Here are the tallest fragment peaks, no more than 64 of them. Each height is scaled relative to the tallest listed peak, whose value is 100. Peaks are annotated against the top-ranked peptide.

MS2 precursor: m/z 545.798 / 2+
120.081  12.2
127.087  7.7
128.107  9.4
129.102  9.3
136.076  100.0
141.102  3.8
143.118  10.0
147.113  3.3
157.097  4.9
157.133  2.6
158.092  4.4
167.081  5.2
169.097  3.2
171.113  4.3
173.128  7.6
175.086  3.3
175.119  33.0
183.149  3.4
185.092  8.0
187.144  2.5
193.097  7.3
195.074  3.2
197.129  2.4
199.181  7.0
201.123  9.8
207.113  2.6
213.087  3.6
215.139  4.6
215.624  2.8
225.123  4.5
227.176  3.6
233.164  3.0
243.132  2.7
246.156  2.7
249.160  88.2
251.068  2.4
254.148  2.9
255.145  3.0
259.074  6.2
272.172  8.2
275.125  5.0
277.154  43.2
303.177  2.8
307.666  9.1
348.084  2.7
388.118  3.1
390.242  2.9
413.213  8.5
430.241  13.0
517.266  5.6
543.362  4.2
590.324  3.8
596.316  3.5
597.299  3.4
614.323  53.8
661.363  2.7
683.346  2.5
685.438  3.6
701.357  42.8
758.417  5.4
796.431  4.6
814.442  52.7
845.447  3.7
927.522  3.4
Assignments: 175.119 y(1) | 430.241 y(4) | 517.266 y(5) | 614.323 y(6) | 307.666 y(6)(2+) | 701.357 y(7) | 814.442 y(8) | 927.522 y(9) | 277.154 b(2) | 390.242 b(3) | 661.363 b(6) | 758.417 b(7) | 158.092 y(1)-NH3 | 413.213 y(4)-NH3 | 596.316 y(6)-H2O | 597.299 y(6)-NH3 | 683.346 y(7)-H2O | 796.431 y(8)-H2O | 249.160 a(2) | 141.102 internal-PA-CO | 157.097 internal-SP-CO | 167.081 internal-SP-H2O | 169.097 internal-PA | 173.128 internal-LS-CO | 185.092 internal-SP | 199.181 internal-LL-CO | 201.123 internal-LS | 227.176 internal-LL | 136.076 Imm-Y
Call: YLLSPSPASR (prob. 99%)
Modified residues: none | Chemical formula: C49H79N13O15 | Calculated mass: 1089.5819 Da | Matched intensity: 77% | Bond coverage: 8 of 9 | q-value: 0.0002 | Source protein: Pan3 C-terminal knob domain-containing protein (PTSG_08847, F2UKV9) | Measured neutral mass: 1089.581 Da | Order taken from the database: A8-S9

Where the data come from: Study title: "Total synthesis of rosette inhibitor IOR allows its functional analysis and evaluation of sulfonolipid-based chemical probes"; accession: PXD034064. Photoaffinity probe (7.5 µM) labelling with UV crosslinking, then click chemistry to biotin-TAMRA. Streptavidin enrichment with on-bead trypsin/Lys-C digestion, or in-gel digestion. Nano-LC on a 50 cm C18 column, DDA on Q Exactive Plus/HF. Enzyme used for proteolysis: trypsin.